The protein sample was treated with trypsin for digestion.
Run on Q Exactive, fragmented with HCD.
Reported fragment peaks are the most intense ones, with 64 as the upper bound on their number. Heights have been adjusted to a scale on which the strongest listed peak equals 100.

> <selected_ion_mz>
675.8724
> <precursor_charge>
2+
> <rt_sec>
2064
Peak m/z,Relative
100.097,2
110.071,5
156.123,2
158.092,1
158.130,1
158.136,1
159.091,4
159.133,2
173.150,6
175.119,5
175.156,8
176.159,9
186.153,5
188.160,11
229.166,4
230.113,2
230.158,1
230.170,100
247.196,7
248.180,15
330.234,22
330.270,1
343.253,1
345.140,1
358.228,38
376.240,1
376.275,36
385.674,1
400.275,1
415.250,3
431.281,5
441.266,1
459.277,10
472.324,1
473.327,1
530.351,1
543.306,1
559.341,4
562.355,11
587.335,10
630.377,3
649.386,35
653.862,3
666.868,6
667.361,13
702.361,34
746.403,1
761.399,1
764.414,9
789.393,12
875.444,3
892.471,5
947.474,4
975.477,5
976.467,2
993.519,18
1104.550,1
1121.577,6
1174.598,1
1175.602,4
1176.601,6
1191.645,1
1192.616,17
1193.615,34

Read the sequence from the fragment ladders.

The precursor at m/z 675.8724 with charge 2+ has a neutral mass of 1349.730 Da.

The y ions, taken from the C-terminus, build up from water plus a proton (19.018):
y1 376.275: +357.257 = K(+229.16)
y2 562.355: +186.080 = W
y3 649.386: +87.031 = S
y4 764.414: +115.028 = D
y5 892.471: +128.057 = Q
y6 993.519: +101.048 = T
From the last y ion up to MH+: 357.22 = Q with the terminal +229.16

The b series goes from the N-terminus, and its starting value is a proton (1.007):
b1 358.228: +357.221 = Q with the terminal +229.16
b2 459.277: +101.049 = T
b3 587.335: +128.058 = Q
b4 702.361: +115.026 = D
b5 789.393: +87.032 = S
b6 975.477: +186.084 = W
The whole peptide (MH+ - H2O) lies 357.25 above the last b ion, matching K(+229.16)

It matches (tmt)-QTQDSWK(tmt), which is 1349.735 Da by calculation.

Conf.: almost certain, 99%
Assigned peaks: {"W immonium": 159.091, "internal-TQ": 230.113, "cleaved tag": 230.170, "a1": 330.234, "internal-TQD": 345.140, "b1": 358.228, "y1": 376.275, "a2": 431.281, "b2-18": 441.266, "b2": 459.277, "a3": 559.341, "y2": 562.355, "b3": 587.335, "y3": 649.386, "parent-18^2": 666.868, "parent-17^2": 667.361, "b4": 702.361, "y4-18": 746.403, "a5": 761.399, "y4": 764.414, "b5": 789.393, "y5-17": 875.444, "y5": 892.471, "a6": 947.474, "b6": 975.477, "y6": 993.519}